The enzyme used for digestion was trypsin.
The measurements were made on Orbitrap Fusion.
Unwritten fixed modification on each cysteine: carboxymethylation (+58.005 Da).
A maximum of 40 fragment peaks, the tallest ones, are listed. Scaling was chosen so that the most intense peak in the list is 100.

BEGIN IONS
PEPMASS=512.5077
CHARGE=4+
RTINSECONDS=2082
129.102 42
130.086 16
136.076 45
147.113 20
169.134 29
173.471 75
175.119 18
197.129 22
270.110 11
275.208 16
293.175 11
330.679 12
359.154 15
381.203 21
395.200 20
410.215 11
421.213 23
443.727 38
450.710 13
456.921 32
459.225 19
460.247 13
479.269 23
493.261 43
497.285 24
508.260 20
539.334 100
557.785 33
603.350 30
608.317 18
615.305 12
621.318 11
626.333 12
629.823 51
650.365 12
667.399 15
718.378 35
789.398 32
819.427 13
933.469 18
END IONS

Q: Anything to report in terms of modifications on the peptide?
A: Negative.

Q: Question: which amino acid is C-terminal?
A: Lysine, i.e. K.

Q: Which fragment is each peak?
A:
147.113 y1
275.208 y2
603.350 y5
718.378 y6
819.427 y7
410.215 y7++
933.469 y8
629.823 y11++
497.285 b4
330.679 b5++
789.398 b6
395.200 b6++
443.727 b7++
493.261 b8++
557.785 b9++
129.102 y1-H2O
130.086 y1-NH3
293.175 y5-H2O++
508.260 precursor-NH3++++
169.134 PV-CO internal
197.129 PV internal
136.076 imm. Y

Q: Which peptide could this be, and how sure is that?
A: RKPDYEPVENTDEAQKK
ID confidence: very strong, 99%